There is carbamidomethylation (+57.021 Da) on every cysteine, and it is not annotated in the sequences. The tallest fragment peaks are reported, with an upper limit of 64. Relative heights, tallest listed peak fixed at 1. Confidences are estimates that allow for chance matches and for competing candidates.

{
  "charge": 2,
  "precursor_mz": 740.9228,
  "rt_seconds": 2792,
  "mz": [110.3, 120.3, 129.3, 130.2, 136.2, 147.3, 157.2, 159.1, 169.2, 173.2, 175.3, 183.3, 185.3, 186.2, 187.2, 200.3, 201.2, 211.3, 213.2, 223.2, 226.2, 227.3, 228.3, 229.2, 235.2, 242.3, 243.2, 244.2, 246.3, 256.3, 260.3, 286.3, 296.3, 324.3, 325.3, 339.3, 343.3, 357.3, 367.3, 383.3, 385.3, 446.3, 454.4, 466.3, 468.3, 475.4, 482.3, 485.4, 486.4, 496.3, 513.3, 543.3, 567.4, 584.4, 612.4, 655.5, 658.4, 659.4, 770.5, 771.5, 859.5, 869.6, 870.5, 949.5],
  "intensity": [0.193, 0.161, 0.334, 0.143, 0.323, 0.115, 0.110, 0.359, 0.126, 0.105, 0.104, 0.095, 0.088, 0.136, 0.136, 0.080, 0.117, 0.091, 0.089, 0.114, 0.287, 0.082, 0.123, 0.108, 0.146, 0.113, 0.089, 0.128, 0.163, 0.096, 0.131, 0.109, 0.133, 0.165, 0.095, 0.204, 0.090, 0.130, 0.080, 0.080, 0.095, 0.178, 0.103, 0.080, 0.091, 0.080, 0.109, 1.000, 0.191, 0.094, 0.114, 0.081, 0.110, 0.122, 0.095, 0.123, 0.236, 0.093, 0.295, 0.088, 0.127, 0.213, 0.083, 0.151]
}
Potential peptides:
1. VGVENLVN[+0.9840]AVPQLK	0.99
Elemental formula: C66H113N17O21 | Theoretical neutral mass: 1479.8297 Da | Protein match: L-asparaginase 2 (ansB, P00805) | Protein positions: 52-65 | Precursor neutral mass: 1479.831 Da | Order not shown by the fragments: V1-G2, N5-L6, P11-Q12
Ion assignments:
485.4 y4
129.3 a2
770.5 y7
869.6 y8
486.4 y4 M+1
260.3 y2
357.3 a4
655.5 y6
228.3 a3
584.4 y5
147.3 y1
242.3 y2-H2O
567.4 y5-NH3
157.2 b2
482.3 b5-NH3
256.3 b3
385.3 b4
612.4 b6
468.3 y4-NH3
771.5 y7 M+1
870.5 y8 M+1
367.3 b4-H2O

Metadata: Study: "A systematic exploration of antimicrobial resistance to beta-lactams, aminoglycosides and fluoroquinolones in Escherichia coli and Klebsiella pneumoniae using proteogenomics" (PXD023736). The biological material was derived from Escherichia coli. Sample conditions: material: cell pellet; medium: Mueller-Hinton II broth; time: overnight culture. Proteins were subjected to digestion with trypsin. Instrument = Orbitrap Fusion Lumos; fragmentation = HCD. The fragment scans are low resolution (about ±0.5 m/z).